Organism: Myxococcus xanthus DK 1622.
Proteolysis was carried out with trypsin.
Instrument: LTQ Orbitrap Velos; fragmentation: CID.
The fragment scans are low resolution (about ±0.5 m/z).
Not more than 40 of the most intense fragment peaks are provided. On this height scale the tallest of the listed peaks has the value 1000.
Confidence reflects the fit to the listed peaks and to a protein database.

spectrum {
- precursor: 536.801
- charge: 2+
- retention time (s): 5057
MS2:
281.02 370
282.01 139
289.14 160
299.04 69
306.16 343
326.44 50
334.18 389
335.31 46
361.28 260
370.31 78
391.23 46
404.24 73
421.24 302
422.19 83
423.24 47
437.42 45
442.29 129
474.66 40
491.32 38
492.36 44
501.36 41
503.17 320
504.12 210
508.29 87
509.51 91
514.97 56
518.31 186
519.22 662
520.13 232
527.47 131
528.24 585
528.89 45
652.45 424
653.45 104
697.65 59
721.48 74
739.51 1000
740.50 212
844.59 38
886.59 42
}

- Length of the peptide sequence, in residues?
  9 amino acid residues.

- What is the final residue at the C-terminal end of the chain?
  Residue: arginine (R).

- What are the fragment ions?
  y4	442.29
y6 +PI	652.45
y7 +S	739.51
y7^2	370.31
y8 +F	886.59
b2 +WF	334.18
b3 +S	421.24
b4 +P	518.31
y7-H2O	721.48
y7-H2O^2	361.28
b3-NH3	404.24
a2	306.16
precursor-H2O^2	528.24
b3 13C	422.19
y6 13C	653.45
y7 13C	740.50

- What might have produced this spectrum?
  WFSPIGPLR
How sure: almost certain
Other candidates: n/a

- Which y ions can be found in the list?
  y4, y6, y7 and y8.

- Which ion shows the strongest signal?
  Ion y7 is the peak at m/z 739.51: the last 7 residues (SPIGPLR), charge 1+.

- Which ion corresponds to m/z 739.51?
  That peak, m/z 739.51, is y7: the last 7 residues (SPIGPLR), charge 1+.